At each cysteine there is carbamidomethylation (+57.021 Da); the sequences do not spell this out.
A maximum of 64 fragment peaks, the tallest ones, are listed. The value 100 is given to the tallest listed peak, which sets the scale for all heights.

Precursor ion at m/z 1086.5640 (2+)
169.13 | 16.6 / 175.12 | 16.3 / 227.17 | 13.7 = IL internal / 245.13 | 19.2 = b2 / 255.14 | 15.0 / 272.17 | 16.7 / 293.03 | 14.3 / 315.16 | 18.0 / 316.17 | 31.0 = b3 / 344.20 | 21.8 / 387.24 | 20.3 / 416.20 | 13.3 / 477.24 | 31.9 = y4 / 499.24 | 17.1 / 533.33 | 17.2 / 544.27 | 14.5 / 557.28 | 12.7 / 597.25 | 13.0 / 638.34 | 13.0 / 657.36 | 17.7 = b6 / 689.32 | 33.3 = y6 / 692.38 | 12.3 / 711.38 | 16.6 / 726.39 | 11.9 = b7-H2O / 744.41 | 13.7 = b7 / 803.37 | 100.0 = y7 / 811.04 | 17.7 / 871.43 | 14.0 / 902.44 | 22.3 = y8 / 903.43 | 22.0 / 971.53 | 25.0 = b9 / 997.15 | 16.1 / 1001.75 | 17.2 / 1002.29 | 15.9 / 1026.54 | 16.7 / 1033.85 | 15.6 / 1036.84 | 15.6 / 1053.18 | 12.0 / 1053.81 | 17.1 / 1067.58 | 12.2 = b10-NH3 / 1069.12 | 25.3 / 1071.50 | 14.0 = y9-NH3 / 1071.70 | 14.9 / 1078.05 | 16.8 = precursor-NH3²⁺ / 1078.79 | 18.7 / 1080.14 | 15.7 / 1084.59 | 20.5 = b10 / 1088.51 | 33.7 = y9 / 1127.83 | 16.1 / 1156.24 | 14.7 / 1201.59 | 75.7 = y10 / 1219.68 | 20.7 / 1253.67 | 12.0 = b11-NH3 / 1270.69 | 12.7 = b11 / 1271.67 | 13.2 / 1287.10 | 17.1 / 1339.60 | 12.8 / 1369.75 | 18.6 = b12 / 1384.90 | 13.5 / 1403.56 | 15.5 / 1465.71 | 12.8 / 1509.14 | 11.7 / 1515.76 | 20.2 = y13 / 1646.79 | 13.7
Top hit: MLAVLESNILWVNPDCGLK
Probability correct: 98%
Competing matches: n/a
Mods: only the fixed ones | Molecular formula: C97H158N24O28S2 | Precursor error: +0.7 ppm | Explained intensity: 45% | Observed mass: 2171.113 Da | Residues the ladder does not order: M1-L2, V4-E6, N8-I9, P14-D15, C16-K19

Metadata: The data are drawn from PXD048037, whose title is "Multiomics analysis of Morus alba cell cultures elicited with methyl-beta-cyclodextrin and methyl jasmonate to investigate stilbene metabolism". Sample: Morus alba. Sample details: material: suspension culture cells; extract: total protein, phenol extraction, tryptic digest; time: 72 h. Protease: trypsin. The measurements used 6550 iFunnel Q-TOF LC/MS as the mass spectrometer and CID for fragmentation.